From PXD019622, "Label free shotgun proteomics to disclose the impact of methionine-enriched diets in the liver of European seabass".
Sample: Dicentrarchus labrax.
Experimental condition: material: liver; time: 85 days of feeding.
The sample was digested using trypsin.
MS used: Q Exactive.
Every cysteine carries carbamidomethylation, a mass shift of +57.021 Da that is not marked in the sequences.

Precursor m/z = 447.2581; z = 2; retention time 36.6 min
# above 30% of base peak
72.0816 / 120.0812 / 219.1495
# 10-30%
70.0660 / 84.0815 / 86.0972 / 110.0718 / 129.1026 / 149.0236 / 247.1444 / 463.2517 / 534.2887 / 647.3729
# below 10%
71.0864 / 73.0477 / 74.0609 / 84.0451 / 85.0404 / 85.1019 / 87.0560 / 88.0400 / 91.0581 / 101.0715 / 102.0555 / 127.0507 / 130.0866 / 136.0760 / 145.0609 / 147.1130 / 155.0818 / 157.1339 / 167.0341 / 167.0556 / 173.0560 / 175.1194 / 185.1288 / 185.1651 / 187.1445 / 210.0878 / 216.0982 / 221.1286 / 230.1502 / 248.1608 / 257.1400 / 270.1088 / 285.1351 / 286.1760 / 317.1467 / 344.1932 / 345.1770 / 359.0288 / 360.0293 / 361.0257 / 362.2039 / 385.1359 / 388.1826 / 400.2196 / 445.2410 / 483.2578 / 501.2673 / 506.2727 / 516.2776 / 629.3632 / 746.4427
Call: FVIATNTK
Estimated probability: 0.99
Modified residues: none
Elemental formula: C41H68N10O12
Theoretical neutral mass: 892.5018 Da
Explained intensity: 76%
Backbone bonds with an ion: 7 of 7
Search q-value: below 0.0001
From protein: Large ribosomal subunit protein eL6 (A0A8C4E4Z1)
Neutral mass: 892.502 Da
Ion assignments: 72.0816 -> immonium V | 74.0609 -> immonium T | 84.0815 -> immonium K-NH3 | 86.0972 -> immonium L/I | 87.0560 -> immonium N | 120.0812 -> immonium F | 129.1026 -> y1-H2O | 130.0866 -> y1-NH3 | 147.1130 -> y1 | 157.1339 -> internal-IA-CO | 185.1288 -> internal-IA | 216.0982 -> internal-TN | 219.1495 -> a2 | 230.1502 -> y2-H2O | 247.1444 -> b2 | 248.1608 -> y2 | 286.1760 -> internal-IAT | 317.1467 -> internal-TNT | 344.1932 -> y3-H2O | 345.1770 -> y3-NH3 | 362.2039 -> y3 | 388.1826 -> internal-ATNT | 400.2196 -> internal-IATN | 445.2410 -> y4-H2O | 463.2517 -> y4 | 516.2776 -> y5-H2O | 534.2887 -> y5 | 629.3632 -> y6-H2O | 647.3729 -> y6 | 746.4427 -> y7